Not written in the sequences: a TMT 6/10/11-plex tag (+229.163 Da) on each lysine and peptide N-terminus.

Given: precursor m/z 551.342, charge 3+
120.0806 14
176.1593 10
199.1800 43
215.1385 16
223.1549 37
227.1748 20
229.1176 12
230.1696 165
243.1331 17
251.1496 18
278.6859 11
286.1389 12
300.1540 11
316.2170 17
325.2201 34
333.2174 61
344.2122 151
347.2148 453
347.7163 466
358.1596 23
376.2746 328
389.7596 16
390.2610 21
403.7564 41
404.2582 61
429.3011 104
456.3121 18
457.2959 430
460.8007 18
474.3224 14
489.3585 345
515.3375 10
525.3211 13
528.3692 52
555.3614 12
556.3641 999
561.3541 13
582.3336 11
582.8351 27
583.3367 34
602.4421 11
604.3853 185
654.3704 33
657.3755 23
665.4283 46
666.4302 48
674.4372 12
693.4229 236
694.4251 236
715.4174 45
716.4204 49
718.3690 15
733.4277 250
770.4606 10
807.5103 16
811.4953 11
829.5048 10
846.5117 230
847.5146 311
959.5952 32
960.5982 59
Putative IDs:
* NIVHILEDIK, 99%
PTMs: only the fixed ones
Monoisotopic mass: 1651.0074 Da
Intensity explained: 71%
Bonds covered: 9 of 9
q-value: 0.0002
Observed mass: 1651.004 Da
Residues whose order the peaks leave open: none
Marked peaks: 376.2746: y1, 489.3585: y2, 604.3853: y3, 733.4277: y4, 846.5117: y5, 959.5952: y6, 344.2122: b1, 457.2959: b2, 556.3641: b3, 693.4229: b4, 347.2148: b4++, 403.7564: b5++, 582.3336: b8++, 715.4174: y4-H2O, 316.2170: a1, 429.3011: a2, 528.3692: a3, 665.4283: a4, 199.1800: int IL-CO, 215.1385: int LE-CO, 223.1549: int HI-CO, 227.1748: int IL, 229.1176: int DI, 243.1331: int LE, 251.1496: int HI, 358.1596: int LED, 230.1696: whole tag

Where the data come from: The sample was taken from Drosophila melanogaster. The sample: run type: fraction series; strain: w1118; material: thorax (skeletal muscle), male; mixed conditions: age 1 week and 8 weeks; fraction: 2. The sample was digested using trypsin. The fragmentation method was HCD, and the measurements were made on Orbitrap Fusion.